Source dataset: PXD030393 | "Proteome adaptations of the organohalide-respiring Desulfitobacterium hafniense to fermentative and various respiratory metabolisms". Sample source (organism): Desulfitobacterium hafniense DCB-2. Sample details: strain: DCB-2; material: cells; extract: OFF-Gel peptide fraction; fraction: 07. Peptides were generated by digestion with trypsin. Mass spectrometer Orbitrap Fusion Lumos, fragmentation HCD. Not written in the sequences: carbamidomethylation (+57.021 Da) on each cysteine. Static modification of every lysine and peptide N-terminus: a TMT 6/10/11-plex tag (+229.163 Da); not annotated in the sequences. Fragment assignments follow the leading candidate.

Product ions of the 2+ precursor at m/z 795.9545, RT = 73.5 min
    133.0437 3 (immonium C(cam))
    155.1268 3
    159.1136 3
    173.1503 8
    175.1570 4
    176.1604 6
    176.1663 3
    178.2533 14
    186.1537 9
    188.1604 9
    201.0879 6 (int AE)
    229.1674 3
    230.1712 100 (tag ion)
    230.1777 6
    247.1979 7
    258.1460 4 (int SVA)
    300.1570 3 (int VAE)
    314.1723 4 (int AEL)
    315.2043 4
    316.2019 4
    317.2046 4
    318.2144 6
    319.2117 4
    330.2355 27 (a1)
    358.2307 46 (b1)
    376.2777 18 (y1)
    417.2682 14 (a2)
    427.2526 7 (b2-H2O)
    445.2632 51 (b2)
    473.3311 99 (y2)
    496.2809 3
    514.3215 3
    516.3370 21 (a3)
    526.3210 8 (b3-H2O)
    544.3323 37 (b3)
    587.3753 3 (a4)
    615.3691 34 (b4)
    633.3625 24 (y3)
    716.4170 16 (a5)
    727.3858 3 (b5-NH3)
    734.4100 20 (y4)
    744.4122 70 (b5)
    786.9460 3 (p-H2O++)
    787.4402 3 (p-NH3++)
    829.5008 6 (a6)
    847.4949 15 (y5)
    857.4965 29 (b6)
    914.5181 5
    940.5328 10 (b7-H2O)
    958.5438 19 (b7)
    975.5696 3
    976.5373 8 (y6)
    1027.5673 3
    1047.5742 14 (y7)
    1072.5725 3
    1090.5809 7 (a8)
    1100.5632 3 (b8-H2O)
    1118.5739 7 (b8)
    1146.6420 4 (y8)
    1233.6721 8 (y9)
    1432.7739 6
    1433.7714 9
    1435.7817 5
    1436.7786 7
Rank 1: QSVAELTCPK [0.99]
Modified residues: only the fixed ones | Chemical formula: C63[13C]8H121N15[15N]2O21S | Monoisotopic mass: 1589.8853 Da | Precursor mass error: +5.8 ppm | Intensity explained: 84% | Bond coverage: 9 of 9 | Protein match: Cobyrinate a,c-diamide synthase (cbiA, Q24Q43) | Taxon: Desulfitobacterium hafniense | Measured neutral mass: 1589.894 Da | Stretches of unproven order: none